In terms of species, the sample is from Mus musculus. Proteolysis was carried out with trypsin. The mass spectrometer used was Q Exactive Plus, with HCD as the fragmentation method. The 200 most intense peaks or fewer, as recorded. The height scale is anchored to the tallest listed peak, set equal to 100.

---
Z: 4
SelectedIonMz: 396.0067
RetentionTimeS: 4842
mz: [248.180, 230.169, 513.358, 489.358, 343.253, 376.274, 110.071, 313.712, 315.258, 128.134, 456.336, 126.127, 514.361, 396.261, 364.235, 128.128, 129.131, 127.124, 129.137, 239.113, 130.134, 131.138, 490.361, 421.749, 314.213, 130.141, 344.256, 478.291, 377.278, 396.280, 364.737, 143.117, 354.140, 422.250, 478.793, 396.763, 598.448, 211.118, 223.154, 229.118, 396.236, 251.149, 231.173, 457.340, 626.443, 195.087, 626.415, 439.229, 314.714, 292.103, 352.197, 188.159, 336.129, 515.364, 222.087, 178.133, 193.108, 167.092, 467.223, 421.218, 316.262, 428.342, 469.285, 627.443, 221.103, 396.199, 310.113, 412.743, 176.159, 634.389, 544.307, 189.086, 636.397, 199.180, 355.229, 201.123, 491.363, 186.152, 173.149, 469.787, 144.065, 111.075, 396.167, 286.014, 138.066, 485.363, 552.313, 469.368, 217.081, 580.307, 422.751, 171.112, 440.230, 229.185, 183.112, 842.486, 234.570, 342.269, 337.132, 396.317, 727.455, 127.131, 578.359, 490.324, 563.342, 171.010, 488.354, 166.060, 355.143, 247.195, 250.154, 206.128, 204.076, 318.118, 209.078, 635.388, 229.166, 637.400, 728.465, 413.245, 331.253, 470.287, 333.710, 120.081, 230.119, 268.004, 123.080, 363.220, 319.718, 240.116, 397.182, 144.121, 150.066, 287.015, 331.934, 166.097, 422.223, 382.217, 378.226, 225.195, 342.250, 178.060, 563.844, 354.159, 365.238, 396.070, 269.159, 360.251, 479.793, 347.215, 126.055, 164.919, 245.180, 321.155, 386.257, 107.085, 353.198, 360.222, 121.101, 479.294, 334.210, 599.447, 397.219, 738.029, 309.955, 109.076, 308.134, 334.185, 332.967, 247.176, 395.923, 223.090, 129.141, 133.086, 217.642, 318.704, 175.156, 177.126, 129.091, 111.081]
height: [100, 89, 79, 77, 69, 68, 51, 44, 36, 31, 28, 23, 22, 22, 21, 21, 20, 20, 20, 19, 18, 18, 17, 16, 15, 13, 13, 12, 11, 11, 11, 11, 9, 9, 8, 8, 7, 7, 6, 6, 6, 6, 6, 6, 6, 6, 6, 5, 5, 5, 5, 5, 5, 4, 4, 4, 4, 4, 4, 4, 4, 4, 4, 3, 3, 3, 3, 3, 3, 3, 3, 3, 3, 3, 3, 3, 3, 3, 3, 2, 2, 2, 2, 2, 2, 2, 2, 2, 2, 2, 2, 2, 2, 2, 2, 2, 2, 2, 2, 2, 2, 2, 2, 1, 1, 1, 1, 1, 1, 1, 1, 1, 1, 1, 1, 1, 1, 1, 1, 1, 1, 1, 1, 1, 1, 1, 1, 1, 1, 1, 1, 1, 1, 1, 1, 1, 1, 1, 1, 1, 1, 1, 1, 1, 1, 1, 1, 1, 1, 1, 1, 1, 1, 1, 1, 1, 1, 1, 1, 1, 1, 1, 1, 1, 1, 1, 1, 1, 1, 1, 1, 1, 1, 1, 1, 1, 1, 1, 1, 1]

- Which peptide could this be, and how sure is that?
  [TMT6plex]-ILGLLDTHLK[TMT6plex] - 0.99

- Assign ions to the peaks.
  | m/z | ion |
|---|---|
| 110.071 | imm H |
| 111.075 | imm H iso1 |
| 126.127 | tag reporter |
| 127.124 | tag reporter |
| 127.131 | tag reporter |
| 128.128 | tag reporter |
| 128.134 | tag reporter |
| 129.131 | tag reporter |
| 129.137 | tag reporter |
| 129.141 | tag reporter |
| 130.134 | tag reporter |
| 130.141 | tag reporter |
| 131.138 | tag reporter |
| 143.117 | LG-28 internal |
| 144.121 | LG-28 internal iso1 |
| 171.112 | LG internal |
| 189.086 | DT-28 internal |
| 201.123 | LD-28 internal |
| 211.118 | TH-28 internal |
| 217.081 | DT internal |
| 221.103 | TH-18 internal |
| 223.154 | HL-28 internal |
| 229.118 | LD internal |
| 230.119 | LD internal iso1 |
| 230.169 | intact tag |
| 231.173 | intact tag iso1 |
| 239.113 | TH internal |
| 240.116 | TH internal iso1 |
| 245.180 | y2(2+) |
| 251.149 | HL internal |
| 313.712 | y3(2+) |
| 314.213 | y3(2+) iso1 |
| 314.714 | y3(2+) iso2 |
| 315.258 | a1 |
| 316.262 | a1 iso1 |
| 334.185 | THL-18 internal |
| 336.129 | DTH-18 internal |
| 337.132 | DTH-18 internal iso1 |
| 343.253 | b1 |
| 344.256 | b1 iso1 |
| 352.197 | THL internal |
| 353.198 | THL internal iso1 |
| 354.140 | DTH internal |
| 355.143 | DTH internal iso1 |
| 355.229 | y4-18(2+) |
| 364.235 | y4(2+) |
| 364.737 | y4(2+) iso1 |
| 365.238 | y4(2+) iso2 |
| 376.274 | y1 |
| 377.278 | y1 iso1 |
| 412.743 | y5-18(2+) |
| 413.245 | y5-18(2+) iso1 |
| 421.749 | y5(2+) |
| 422.250 | y5(2+) iso1 |
| 422.751 | y5(2+) iso2 |
| 428.342 | a2 |
| 456.336 | b2 |
| 457.340 | b2 iso1 |
| 467.223 | LDTH internal |
| 469.285 | y6-18(2+) |
| 469.787 | y6-18(2+) iso1 |
| 470.287 | y6-18(2+) iso2 |
| 478.291 | y6(2+) |
| 478.793 | y6(2+) iso1 |
| 479.294 | y6(2+) iso2 |
| 479.793 | y6(2+) iso3 |
| 485.363 | a3 |
| 489.358 | y2 |
| 490.361 | y2 iso1 |
| 491.363 | y2 iso2 |
| 513.358 | b3 |
| 514.361 | b3 iso1 |
| 515.364 | b3 iso2 |
| 563.342 | y8(2+) |
| 563.844 | y8(2+) iso1 |
| 598.448 | a4 |
| 599.447 | a4 iso1 |
| 626.415 | y3 |
| 626.443 | b4 |
| 627.443 | b4 iso1 |
| 842.486 | y5 |

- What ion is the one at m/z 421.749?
  That's y5(2+) at m/z 421.749, in other words the last 5 residues (DTHLK), charge 2+.